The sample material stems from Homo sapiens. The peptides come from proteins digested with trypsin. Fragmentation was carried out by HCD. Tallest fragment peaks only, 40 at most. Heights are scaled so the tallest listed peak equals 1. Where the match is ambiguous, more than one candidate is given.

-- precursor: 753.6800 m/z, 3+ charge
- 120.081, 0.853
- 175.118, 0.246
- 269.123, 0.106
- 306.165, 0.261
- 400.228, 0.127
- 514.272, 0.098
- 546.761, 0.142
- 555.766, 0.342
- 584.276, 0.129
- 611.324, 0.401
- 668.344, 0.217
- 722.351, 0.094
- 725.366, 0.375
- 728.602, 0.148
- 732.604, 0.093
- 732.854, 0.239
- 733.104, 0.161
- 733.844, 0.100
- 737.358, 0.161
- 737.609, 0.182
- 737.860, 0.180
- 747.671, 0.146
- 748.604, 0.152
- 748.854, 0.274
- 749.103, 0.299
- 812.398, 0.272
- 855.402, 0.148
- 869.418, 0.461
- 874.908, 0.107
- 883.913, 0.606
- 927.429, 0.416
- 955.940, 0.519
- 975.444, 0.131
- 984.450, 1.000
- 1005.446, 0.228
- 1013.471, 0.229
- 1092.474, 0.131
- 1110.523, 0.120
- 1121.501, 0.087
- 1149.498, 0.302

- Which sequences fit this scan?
  SGFGGSGGGRGGASGPGSGSGGPGGPAGR, 99%

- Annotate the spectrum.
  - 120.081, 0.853 [immonium F]
- 175.118, 0.246 [y1]
- 269.123, 0.106 [internal GGPG]
- 306.165, 0.261 [y7^2]
- 400.228, 0.127 [y4]
- 514.272, 0.098 [y6]
- 546.761, 0.142 [y14-H2O^2]
- 555.766, 0.342 [y14^2]
- 584.276, 0.129 [y15^2]
- 611.324, 0.401 [y7]
- 668.344, 0.217 [y8]
- 722.351, 0.094 [?]
- 725.366, 0.375 [y9]
- 728.602, 0.148 [?]
- 732.604, 0.093 [?]
- 732.854, 0.239 [?]
- 733.104, 0.161 [?]
- 733.844, 0.100 [?]
- 737.358, 0.161 [?]
- 737.609, 0.182 [?]
- 737.860, 0.180 [?]
- 747.671, 0.146 [p-H2O^3]
- 748.604, 0.152 [?]
- 748.854, 0.274 [?]
- 749.103, 0.299 [?]
- 812.398, 0.272 [y10]
- 855.402, 0.148 [y22^2]
- 869.418, 0.461 [y11]
- 874.908, 0.107 [y23-H2O^2]
- 883.913, 0.606 [y23^2]
- 927.429, 0.416 [y24^2]
- 955.940, 0.519 [y25^2]
- 975.444, 0.131 [y26-H2O^2]
- 984.450, 1.000 [y26^2]
- 1005.446, 0.228 [b13]
- 1013.471, 0.229 [y13]
- 1092.474, 0.131 [b14]
- 1110.523, 0.120 [y14]
- 1121.501, 0.087 [a15]
- 1149.498, 0.302 [b15]

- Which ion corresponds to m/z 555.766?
  You are looking at y14^2 at m/z 555.766, which corresponds to the last 14 residues (PGSGSGGPGGPAGR), charge 2+.